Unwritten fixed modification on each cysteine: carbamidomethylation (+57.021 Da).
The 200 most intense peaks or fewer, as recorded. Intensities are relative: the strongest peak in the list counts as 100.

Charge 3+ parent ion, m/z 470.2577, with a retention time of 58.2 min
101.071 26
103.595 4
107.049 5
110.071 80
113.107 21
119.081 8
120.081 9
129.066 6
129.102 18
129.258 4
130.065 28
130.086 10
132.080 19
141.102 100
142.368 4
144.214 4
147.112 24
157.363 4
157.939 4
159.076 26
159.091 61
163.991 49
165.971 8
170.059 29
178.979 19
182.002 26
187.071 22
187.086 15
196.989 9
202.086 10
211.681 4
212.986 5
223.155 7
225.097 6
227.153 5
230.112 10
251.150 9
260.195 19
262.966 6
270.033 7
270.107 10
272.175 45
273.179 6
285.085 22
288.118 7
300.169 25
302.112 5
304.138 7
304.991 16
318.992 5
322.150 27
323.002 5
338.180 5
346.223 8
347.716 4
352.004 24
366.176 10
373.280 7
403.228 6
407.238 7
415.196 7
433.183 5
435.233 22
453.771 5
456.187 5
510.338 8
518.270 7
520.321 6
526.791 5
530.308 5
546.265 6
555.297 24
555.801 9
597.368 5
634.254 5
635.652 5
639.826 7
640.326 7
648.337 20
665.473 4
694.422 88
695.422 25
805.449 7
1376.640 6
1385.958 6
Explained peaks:
* 694.422 = y6
* 110.071 = Imm-H
* 159.091 = Imm-W
* 272.175 = a2
* 322.150 = internal-PSH
* 101.071 = Imm-Q
* 695.422 = y6 13C
* 300.169 = b2
* 555.297 = y10²⁺
* 147.112 = y1
* 435.233 = internal-PSHI
* 648.337 = y11²⁺
* 260.195 = y2
* 129.102 = y1-H2O
* 270.107 = internal-DAT-H2O
* 130.086 = y1-NH3
* 555.801 = y10²⁺ 13C
* 510.338 = y4
* 805.449 = y7-NH3
* 639.826 = y11-NH3²⁺
* 288.118 = internal-DAT
* 415.196 = b3
* 640.326 = y11-NH3²⁺ 13C
* 373.280 = y3
* 304.138 = internal-PSH-H2O
* 403.228 = y7-NH3²⁺
* 273.179 = a2 13C
* 597.368 = y5
* 338.180 = internal-SHI
* 347.716 = y6²⁺
Possible sequences:
* IWDATQPSHILK 0.99
Modifications: none
Mass error: +0.2 ppm
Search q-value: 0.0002
Order taken from the database: A4-Q6

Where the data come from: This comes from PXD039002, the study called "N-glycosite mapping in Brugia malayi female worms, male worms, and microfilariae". Sample species: Brugia malayi. Sample conditions: material: whole worms; time: adult female; treatment: PNGase F deglycosylation in 18O water; extract: total tryptic peptides (no enrichment). Digestion enzyme: trypsin. Note that the data were acquired on Q Exactive with HCD fragmentation.